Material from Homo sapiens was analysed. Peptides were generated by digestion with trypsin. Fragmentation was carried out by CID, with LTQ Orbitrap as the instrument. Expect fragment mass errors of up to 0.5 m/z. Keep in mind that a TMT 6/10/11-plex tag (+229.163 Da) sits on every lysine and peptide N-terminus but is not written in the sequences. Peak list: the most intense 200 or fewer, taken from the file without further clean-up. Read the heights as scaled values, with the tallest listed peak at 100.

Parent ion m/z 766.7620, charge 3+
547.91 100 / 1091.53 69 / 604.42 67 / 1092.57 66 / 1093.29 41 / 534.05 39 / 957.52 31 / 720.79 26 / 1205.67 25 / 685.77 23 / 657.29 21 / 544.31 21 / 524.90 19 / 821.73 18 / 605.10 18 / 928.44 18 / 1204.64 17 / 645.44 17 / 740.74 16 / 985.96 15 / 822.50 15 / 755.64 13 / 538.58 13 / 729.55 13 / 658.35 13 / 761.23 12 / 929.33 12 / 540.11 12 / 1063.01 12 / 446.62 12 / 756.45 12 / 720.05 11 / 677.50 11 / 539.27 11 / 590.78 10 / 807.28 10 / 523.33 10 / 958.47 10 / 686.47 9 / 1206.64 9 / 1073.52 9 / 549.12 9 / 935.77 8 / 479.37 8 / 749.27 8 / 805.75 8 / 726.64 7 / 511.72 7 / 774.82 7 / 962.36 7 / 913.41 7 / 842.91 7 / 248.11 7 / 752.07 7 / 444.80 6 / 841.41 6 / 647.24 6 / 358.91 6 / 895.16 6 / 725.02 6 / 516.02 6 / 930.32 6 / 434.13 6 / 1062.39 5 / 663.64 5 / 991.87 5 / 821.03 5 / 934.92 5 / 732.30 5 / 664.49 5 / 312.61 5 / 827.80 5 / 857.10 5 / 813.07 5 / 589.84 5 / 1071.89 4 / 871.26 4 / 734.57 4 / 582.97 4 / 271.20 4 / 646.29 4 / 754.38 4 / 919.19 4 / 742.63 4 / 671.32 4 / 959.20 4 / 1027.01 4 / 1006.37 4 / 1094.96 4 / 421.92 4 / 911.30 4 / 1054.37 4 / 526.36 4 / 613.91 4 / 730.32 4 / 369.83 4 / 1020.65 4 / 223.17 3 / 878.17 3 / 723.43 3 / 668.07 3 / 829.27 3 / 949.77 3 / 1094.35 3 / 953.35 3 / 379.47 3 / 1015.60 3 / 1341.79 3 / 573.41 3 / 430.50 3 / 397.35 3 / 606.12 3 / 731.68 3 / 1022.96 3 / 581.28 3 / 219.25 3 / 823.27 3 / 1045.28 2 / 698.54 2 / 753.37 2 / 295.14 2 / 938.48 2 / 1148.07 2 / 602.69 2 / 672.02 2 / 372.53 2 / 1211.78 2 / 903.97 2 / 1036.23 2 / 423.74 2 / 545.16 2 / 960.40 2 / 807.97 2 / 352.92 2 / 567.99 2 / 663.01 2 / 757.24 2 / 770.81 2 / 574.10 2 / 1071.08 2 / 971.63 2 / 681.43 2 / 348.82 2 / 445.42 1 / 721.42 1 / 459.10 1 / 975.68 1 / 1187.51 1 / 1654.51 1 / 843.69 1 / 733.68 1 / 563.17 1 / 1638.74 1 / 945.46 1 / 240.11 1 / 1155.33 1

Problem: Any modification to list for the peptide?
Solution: None to report.

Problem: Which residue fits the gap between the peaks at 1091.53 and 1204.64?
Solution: The peaks are 113.11 apart, matching leucine or isoleucine (L/I) with residue mass 113.08.

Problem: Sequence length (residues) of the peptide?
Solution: It has 19 residues.

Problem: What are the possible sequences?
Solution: SQVTPNTHIYSALINAAIR
Est. probability: 0.99

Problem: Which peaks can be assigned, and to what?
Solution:
657.29	y6+
841.41	y8+ +AL
928.44	y9+ +S
1091.53	y10+ +Y
1204.64	y11+ +I
1341.79	y12+ +H
671.32	y12++
645.44	b4+
957.52	b7+ +PNT
547.91	b8++ +H
604.42	b9++ +I
685.77	b10++ +Y
729.55	b11++ +S
821.73	b13++ +AL
1063.01	b18++
544.31	y5+ or b3+
720.79	b11-NH3++ or b11-H2O++
646.29	b4+ M+1
929.33	y9+ M+1
958.47	b7+ M+1

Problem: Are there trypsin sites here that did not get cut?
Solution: Zero.